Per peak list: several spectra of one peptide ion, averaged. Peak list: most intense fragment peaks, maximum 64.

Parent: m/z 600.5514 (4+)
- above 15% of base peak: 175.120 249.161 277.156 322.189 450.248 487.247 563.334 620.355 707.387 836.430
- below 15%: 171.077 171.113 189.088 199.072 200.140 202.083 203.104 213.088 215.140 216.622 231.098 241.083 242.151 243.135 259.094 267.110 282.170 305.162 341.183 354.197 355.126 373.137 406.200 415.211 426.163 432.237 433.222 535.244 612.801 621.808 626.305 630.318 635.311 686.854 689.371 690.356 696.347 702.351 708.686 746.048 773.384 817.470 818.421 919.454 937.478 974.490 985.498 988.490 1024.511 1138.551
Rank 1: YLEENAKKEGVNSTESGLQFR
Match probability: 99%
Modified residues: none
Elemental formula: C103H163N29O37
Monoisotopic mass: 2398.1765 Da
Matched intensity: 85%
Cleavages seen: 14 of 20
From protein: FKBP-type 22 kDa peptidyl-prolyl cis-trans isomerase (fklB, P0A9L3)
Taxon: Escherichia coli
Residues whose order the peaks leave open: N5-V11
Fragment assignments: 175.120 (y1), 322.189 (y2), 450.248 (y3), 563.334 (y4), 282.170 (y4^2), 620.355 (y5), 707.387 (y6), 354.197 (y6^2), 836.430 (y7), 937.478 (y8), 1024.511 (y9), 1138.551 (y10), 746.048 (y20^3), 277.156 (b2), 406.200 (b3), 535.244 (b4), 305.162 (y2-NH3), 432.237 (y3-H2O), 433.222 (y3-NH3), 689.371 (y6-H2O), 690.356 (y6-NH3), 818.421 (y7-H2O), 773.384 (b14-H2O^2), 249.161 (a2), 171.077 (internal ST-H2O), 171.113 (internal GL), 189.088 (internal ST), 200.140 (internal AK), 202.083 (internal NS), 203.104 (internal TE-CO), 213.088 (internal TE-H2O), 215.140 (internal LE-CO), 231.098 (internal TE), 241.083 (internal EE-H2O), 242.151 (internal LQ), 243.135 (internal LE), 259.094 (internal EE), 355.126 (internal EEN-H2O), 373.137 (internal EEN)

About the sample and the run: The origin of the sample is Escherichia coli. The data were collected using HCD fragmentation.